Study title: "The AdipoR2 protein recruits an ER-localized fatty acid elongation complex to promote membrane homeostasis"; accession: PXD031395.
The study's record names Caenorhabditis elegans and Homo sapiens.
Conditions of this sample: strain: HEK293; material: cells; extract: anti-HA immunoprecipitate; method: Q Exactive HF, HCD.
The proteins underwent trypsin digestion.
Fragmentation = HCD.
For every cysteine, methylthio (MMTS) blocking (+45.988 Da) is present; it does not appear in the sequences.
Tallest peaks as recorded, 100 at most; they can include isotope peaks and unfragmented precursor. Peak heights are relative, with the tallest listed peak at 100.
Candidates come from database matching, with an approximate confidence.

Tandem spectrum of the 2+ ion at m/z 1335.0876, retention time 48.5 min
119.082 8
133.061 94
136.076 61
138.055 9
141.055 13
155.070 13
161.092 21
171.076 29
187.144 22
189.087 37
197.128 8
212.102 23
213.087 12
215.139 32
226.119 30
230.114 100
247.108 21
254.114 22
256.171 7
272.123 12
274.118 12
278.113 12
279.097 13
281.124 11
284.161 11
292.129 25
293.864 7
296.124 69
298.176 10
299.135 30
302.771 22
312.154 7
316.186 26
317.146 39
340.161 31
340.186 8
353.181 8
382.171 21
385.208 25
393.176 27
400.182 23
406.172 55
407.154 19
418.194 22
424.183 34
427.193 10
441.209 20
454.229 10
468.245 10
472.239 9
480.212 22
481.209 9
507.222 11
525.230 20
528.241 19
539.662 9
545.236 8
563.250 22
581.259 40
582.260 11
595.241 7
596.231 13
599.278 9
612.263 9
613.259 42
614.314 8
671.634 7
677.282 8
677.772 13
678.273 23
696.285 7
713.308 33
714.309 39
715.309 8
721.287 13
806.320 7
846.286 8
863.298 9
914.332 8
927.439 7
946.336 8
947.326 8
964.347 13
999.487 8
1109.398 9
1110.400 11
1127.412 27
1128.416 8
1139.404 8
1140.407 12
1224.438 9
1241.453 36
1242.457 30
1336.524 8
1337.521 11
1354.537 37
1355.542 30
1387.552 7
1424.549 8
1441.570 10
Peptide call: TPQNSADCTYNLSSTLTLTSTQYN (very high)
Mods: only the fixed ones; Chemical formula: C110H173N29O44S2; Intensity explained: 55%
Annotation: 133.06 [y1] | 136.08 [Y immonium] | 278.11 [y2-H2O] | 279.10 [y2-NH3] | 296.12 [y2] | 298.18 [internal TLT-H2O] | 299.14 [internal STQ-H2O] | 316.19 [internal TLT] | 317.15 [internal STQ] | 340.16 [internal PQN] | 393.18 [internal TQY] | 406.17 [y3-H2O] | 407.15 [y3-NH3] | 418.19 [internal TSTQ] | 424.18 [y3] | 427.19 [internal PQNS] | 441.21 [b4] | 480.21 [internal STQY] | 507.22 [y4-H2O] | 525.23 [y4] | 528.24 [b5] | 595.24 [y5-NH3] | 599.28 [b6] | 612.26 [y5] | 613.26 [internal PQNSAD] | 713.31 [y6] | 714.31 [b7] | 715.31 [b7+i] | 863.30 [b8] | 927.44 [y8] | 946.34 [b9-H2O] | 947.33 [b9-NH3] | 964.35 [b9] | 1109.40 [b10-H2O] | 1110.40 [b10-H2O+i] | 1127.41 [b10] | 1128.42 [b10+i] | 1224.44 [b11-NH3] | 1241.45 [b11] | 1242.46 [b11+i] | 1337.52 [b12-NH3] | 1354.54 [b12] | 1355.54 [b12+i] | 1424.55 [b13-NH3] | 1441.57 [b13]